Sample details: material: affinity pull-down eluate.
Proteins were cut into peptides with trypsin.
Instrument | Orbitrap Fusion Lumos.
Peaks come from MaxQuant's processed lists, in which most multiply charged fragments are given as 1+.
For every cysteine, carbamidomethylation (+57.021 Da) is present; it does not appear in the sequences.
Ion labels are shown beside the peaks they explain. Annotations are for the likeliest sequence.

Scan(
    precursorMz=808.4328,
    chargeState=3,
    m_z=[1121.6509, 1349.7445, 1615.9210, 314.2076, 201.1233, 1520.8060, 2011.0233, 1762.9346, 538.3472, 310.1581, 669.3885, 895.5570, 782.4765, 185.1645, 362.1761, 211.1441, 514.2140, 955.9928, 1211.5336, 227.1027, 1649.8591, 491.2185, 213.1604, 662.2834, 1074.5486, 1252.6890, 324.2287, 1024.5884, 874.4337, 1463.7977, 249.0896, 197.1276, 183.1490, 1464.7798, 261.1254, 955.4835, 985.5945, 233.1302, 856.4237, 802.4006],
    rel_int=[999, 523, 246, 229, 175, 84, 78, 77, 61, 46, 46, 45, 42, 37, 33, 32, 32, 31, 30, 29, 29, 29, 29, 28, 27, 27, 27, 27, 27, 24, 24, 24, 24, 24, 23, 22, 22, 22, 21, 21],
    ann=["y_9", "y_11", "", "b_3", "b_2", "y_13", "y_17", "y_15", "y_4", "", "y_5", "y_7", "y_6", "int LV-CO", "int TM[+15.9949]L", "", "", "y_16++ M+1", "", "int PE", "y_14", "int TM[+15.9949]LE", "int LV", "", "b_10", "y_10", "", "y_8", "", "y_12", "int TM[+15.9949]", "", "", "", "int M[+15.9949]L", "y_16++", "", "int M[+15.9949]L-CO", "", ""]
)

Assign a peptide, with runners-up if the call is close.
SILVTM[+15.9949]LEGNPMPELLMHIIR - confident, 99%